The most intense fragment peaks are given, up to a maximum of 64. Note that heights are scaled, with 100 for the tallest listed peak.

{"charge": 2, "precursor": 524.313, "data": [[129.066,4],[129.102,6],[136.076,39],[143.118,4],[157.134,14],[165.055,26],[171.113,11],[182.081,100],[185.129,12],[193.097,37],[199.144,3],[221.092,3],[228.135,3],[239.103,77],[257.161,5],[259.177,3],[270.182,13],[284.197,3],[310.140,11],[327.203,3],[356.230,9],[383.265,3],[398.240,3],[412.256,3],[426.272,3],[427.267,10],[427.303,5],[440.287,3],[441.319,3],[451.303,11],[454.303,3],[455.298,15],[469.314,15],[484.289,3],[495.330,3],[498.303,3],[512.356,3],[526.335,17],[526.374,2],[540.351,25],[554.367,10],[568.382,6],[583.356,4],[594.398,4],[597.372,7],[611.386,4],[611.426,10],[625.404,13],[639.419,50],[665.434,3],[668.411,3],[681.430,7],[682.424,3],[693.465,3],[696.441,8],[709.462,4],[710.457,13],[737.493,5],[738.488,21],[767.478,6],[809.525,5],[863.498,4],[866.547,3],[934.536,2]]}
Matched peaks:
ion	m/z
y1	182.081
y2	239.103
y3	310.140
y9	863.498
y10	934.536
b2	185.129
b5	469.314
b6	540.351
b7	639.419
b8	738.488
b9	809.525
b10	866.547
y2-H2O	221.092
b5-H2O	451.303
a2	157.134
a5	441.319
a6	512.356
a7	611.426
int. AG	129.066
int. VA-CO	143.118
int. VA	171.113
int. VV	199.144
int. VAG	228.135
int. AGK	257.161
int. VAV	270.182
int. VVAG	327.203
int. AGKV	356.230
Imm-Y	136.076
Proposed peptide: LAGKVAVVAGY
Probability: 99%
Modified residues: none
Formula: C49H82N12O13
Monoisotopic mass: 1046.6124 Da
Backbone bonds with an ion: 8 of 10
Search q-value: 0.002
Protein: Adenosylhomocysteinase (ahcy-1, P27604)
Location: 213-223
Observed mass: 1046.611 Da
Specificity: one end was not made by the enzyme
Order taken from the database: G3-V5

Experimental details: In terms of species, the sample is from Caenorhabditis elegans. The proteins were cleaved with chymotrypsin.